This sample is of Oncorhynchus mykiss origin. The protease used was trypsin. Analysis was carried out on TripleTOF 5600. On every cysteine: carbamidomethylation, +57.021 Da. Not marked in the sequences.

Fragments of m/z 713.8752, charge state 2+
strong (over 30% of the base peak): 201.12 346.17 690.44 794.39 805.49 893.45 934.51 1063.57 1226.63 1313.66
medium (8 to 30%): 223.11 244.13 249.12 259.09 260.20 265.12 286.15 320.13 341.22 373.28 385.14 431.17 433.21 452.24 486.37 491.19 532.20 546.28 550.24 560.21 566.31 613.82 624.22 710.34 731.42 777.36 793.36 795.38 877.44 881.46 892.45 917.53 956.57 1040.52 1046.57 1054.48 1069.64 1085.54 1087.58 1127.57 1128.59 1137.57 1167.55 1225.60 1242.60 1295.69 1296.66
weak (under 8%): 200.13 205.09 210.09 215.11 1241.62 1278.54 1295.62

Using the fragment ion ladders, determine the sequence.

The precursor ion at m/z 713.8752 carries charge 2+, so its neutral mass is 1425.736 Da.

y series, C-terminal end first, starting from the mass of water plus a proton (19.018):
y2 260.20: +241.18 = a gap that may be K + L/I (this step gives no order)
y3 373.28: +113.08 = L/I
y4 486.37: +113.09 = L/I
y6 690.44: +204.07 = a gap that may be F + G, or G + M(+15.99) (this step gives no order)
y7 805.49: +115.05 = D
y8 934.51: +129.02 = E
y9 1063.57: +129.06 = E
y10 1226.63: +163.06 = Y
y11 1313.66: +87.03 = S
How far from the last y ion to MH+? 113.08 = L/I

Reading from the N-terminal end, the b series starts at a proton (1.007):
b2 201.12: +200.11 = a gap that may be L/I + S, or T + V (this step gives no order)
b? 1054.48: +853.36 = a gap of unknown composition
b? 1167.55: +113.07 = L/I
Gap between the last b ion and the whole peptide (MH+, less water): 241.18 = a gap that may be K + L/I (this step gives no order)

These steps get as far as LSYEED(204.07 Da)LL(241.18 Da), leaving the gaps open. Mass does not tell L from I, so L stands for either.

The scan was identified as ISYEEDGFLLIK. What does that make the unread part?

The gap of 204.07 is GF, calculated 204.090.
The gap of 241.18 is IK, calculated 241.179.
Whole peptide: calculated 1425.739 Da, measured 1425.736.

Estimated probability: 99%
Assigned peaks:
- b2, 201.12
- y2, 260.20
- internal DGF, 320.13
- b3-H2O, 346.17
- y3, 373.28
- internal DGFL, 433.21
- y4, 486.37
- y10^2, 613.82
- y6, 690.44
- y7, 805.49
- y8, 934.51
- b9, 1054.48
- y9, 1063.57
- b10, 1167.55
- y10, 1226.63
- y11-NH3, 1296.66
- y11, 1313.66